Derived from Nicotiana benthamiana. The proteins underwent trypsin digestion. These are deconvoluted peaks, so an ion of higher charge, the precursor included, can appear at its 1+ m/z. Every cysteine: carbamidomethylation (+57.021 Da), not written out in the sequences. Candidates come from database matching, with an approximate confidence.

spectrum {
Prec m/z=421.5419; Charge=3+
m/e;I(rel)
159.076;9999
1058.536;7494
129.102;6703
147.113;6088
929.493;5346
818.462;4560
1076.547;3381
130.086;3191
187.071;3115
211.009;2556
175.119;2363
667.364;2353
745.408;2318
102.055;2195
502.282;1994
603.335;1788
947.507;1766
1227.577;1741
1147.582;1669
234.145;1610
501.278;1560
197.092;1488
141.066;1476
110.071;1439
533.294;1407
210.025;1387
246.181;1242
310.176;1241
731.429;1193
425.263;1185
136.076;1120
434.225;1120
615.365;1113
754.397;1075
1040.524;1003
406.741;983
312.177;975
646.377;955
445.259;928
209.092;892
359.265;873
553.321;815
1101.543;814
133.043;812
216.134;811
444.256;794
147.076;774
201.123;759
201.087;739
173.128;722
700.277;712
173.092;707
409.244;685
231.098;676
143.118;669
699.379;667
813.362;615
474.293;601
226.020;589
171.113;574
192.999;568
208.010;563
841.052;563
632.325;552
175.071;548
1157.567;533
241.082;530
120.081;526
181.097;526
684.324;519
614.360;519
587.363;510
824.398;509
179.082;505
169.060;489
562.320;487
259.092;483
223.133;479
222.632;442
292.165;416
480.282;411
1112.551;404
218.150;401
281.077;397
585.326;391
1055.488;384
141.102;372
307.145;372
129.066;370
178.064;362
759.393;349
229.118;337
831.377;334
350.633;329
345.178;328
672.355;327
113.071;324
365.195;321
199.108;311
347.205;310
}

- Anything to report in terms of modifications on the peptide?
  Modifications to report: none.

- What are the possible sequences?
  DAEESKEDLVK (0.99)

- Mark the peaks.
  102.06 E immonium, 129.10 y1-H2O, 130.09 y1-NH3, 147.11 y1, 159.08 a2, 169.06 b2-H2O, 173.09 internal AE-CO, 187.07 b2, 201.09 internal AE, 201.12 internal DL-CO, 216.13 internal SK, 229.12 internal DL, 231.10 internal EE-CO, 241.08 internal EE-H2O, 246.18 y2, 259.09 internal EE, 345.18 internal ESK, 359.27 y3, 474.29 y4, 585.33 y5-H2O, 603.34 y5, 731.43 y6, 818.46 y7, 929.49 y8-H2O, 947.51 y8, 1058.54 y9-H2O, 1076.55 y9, 1147.58 y10

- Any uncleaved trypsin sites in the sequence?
  Yes: after K6 (1 in all).